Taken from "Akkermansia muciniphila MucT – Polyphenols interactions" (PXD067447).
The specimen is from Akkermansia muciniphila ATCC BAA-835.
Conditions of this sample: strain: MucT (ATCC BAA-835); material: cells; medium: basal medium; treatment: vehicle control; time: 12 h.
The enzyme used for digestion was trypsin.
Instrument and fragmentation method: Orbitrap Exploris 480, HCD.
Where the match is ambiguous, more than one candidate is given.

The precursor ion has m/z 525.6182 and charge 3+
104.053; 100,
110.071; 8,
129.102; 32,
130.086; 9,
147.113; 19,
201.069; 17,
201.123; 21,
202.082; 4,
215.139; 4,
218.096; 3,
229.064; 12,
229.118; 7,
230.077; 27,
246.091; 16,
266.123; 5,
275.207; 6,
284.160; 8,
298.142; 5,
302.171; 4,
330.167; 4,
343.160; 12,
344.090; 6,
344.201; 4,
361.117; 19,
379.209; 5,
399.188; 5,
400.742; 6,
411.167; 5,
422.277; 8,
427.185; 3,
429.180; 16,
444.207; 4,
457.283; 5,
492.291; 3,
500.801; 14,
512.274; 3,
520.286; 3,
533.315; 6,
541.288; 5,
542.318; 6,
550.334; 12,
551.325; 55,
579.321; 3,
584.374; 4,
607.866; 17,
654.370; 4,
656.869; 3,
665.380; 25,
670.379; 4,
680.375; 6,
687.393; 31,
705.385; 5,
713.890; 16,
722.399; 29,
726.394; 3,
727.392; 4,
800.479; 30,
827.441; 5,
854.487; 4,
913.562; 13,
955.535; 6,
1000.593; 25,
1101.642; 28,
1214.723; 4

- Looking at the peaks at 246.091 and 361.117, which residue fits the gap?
  Observed 115.026, residue mass 115.027, matched to aspartate (D).

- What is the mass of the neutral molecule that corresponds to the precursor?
  1573.833 Da, calculated as (m/z − 1.00728) × 3.

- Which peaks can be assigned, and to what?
  147.113: y1, 275.207: y2, 422.277: y3, 550.334: y4, 687.393: y5, 344.201: y5++, 800.479: y6, 400.742: y6++, 913.562: y7, 457.283: y7++, 1000.593: y8, 500.801: y8++, 1101.642: y9, 551.325: y9++, 1214.723: y10, 607.866: y10++, 665.380: y11++, 722.399: y12++, 246.091: b2, 361.117: b3, 129.102: y1-H2O, 130.086: y1-NH3, 492.291: y8-NH3++, 542.318: y9-H2O++, 656.869: y11-NH3++, 713.890: y12-NH3++, 229.064: b2-NH3, 344.090: b3-NH3, 218.096: a2, 201.123: internal SI, 202.082: internal ND-CO, 215.139: internal IT, 229.118: internal DI, 230.077: internal ND, 266.123: internal HQ, 284.160: internal ITS-H2O, 302.171: internal ITS, 330.167: internal DIT, 343.160: internal NDI, 379.209: internal LHQ, 444.207: internal NDIT, 541.288: internal HQFK, 104.053: M immonium, 110.071: H immonium

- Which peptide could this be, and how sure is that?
  MNDITSILHQFKK
ID confidence: 0.99
Next best: none close

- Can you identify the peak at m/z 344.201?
  m/z 344.201 corresponds to y5++, i.e. the last 5 residues (HQFKK), charge 2+.